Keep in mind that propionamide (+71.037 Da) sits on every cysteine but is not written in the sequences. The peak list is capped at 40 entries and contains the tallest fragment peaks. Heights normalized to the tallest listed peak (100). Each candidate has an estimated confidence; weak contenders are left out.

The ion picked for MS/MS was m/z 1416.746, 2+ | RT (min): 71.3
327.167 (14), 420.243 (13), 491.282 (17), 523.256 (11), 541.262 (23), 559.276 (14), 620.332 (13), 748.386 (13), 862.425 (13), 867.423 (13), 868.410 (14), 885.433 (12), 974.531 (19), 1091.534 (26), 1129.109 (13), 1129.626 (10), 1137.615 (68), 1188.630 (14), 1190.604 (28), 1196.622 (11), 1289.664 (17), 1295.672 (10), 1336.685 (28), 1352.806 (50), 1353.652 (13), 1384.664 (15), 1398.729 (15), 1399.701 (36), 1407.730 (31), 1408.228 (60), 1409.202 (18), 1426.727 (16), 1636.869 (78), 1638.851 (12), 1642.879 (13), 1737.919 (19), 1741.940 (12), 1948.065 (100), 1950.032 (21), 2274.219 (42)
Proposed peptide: LENTTPTQPLTPLHVVTQNGAEASSVK (almost certain, 99%)
Modifications: none
Formula: C122H202N34O43
Explained intensity: 75%
Taxon: Homo sapiens
Precursor neutral mass: 2831.477 Da
Assigned peaks: int(PTQ) (327.167); y4 (420.243); y5 (491.282); b5-H2O (541.262); b5 (559.276); y6 (620.332); y8 (748.386); y9 (862.425); b8-H2O (867.423); b8-NH3 (868.410); b8 (885.433); y19++ (974.531); y11 (1091.534); y22-NH3++ (1129.109); y22++ (1137.615); y12 (1190.604); b11 (1196.622); y13 (1289.664); y25++ (1295.672); precursor-H2O++ (1407.730); precursor-NH3++ (1408.228); y14 (1426.727); y16 (1636.869); b15 (1642.879); y17 (1737.919); b16 (1741.940); y19 (1948.065); y22 (2274.219)

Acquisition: The sample is from Homo sapiens. Cleaved with trypsin. The measurements used Q Exactive HF as the mass spectrometer and HCD for fragmentation.